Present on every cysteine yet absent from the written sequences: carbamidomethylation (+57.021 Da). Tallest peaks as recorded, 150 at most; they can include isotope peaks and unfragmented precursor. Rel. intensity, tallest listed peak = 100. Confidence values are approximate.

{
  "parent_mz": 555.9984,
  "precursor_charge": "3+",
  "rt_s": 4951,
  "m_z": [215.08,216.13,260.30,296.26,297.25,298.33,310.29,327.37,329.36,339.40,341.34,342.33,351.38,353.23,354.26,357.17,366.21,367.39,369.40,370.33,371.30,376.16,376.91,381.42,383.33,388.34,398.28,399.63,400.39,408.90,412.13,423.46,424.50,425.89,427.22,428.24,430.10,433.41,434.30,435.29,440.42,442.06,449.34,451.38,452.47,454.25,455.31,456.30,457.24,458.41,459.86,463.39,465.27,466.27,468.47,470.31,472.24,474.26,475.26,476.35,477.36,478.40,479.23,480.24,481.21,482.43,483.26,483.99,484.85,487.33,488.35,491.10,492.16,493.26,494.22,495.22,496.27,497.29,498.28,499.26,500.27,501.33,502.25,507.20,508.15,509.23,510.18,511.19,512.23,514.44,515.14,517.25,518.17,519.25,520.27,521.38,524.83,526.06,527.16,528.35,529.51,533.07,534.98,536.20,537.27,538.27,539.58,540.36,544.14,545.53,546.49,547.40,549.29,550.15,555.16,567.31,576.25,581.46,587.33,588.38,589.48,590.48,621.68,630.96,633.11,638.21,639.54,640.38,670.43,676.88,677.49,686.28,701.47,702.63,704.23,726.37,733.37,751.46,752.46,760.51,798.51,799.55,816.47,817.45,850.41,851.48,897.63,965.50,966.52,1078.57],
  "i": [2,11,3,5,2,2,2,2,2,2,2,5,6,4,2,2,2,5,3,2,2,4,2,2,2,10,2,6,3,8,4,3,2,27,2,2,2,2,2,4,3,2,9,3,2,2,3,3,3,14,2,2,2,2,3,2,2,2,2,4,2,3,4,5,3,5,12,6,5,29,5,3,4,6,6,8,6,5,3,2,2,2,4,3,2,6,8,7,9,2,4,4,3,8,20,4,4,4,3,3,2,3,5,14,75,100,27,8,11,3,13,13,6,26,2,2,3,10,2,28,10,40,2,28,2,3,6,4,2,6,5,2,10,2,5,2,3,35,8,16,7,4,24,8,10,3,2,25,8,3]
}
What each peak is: y2 +LK = 260.30; y3 +Q = 388.34; y4 +V = 487.33; y5 +T = 588.38; y6 +L = 701.47; y7 +D = 816.47; y8++ +V = 458.41; b3 +VPV = 296.26; b8 = 751.46; b9 +V = 850.41; b9++ = 425.89; b10 +D = 965.50; b10++ = 483.26; b11 +L = 1078.57; b12++ +T = 590.48; b15++ +VQL = 760.51; y7-H2O = 798.51; y8-H2O++ = 449.34; b12-H2O++ = 581.46; b13-H2O++ = 630.96; parent-H2O+++ = 550.15; y4 isotope = 488.35; y5 isotope = 589.48; y6 isotope = 702.63; b8 isotope = 752.46; y7-H2O isotope = 799.55; y7 isotope = 817.45; b9 isotope = 851.48; b10 isotope = 966.52
Best match: VPVPTGSIVDLTVQLK
Reliability: firm
Also possible: none found
Molecular formula: C76H132N18O23; Share of listed intensity explained: 38%; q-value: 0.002; Protein: Glyceraldehyde-3-phosphate dehydrogenase (gap, P46795); Residues: 235-250; Species: Borreliella burgdorferi

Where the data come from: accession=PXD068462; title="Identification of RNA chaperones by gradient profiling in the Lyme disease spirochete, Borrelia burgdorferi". Origin (species): Borreliella burgdorferi. Sample details: run type: fraction series; strain: B31-5A4; material: cell lysate; medium: BSK-II medium; extract: glycerol gradient 10-40% fraction; fraction: fraction 4. Digest: trypsin. Data were collected with CID fragmentation on LTQ Orbitrap Velos. Fragment tolerance: 0.5 m/z.